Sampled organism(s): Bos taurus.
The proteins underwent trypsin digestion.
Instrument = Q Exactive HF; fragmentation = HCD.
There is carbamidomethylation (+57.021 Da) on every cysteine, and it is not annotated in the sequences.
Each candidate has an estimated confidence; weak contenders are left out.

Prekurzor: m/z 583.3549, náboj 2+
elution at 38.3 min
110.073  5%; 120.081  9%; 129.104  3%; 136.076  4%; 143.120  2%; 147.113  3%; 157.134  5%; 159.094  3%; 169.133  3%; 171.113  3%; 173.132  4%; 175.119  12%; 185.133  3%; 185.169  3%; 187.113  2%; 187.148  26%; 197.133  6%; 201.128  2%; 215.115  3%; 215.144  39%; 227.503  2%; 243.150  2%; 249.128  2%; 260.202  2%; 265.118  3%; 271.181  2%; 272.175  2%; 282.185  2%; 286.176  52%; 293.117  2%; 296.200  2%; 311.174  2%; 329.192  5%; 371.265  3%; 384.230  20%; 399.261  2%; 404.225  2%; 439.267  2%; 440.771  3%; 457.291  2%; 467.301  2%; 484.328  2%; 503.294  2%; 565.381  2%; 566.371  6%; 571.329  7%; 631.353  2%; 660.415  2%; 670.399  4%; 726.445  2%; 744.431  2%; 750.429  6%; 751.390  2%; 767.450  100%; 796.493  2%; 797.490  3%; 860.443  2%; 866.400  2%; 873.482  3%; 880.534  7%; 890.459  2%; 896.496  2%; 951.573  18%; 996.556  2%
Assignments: 175.119 = y1; 243.150 = a3; 796.493 = y7
Best hit: NVGVVLAPLQR (confidence 50%)
Observed mass: 1164.695 Da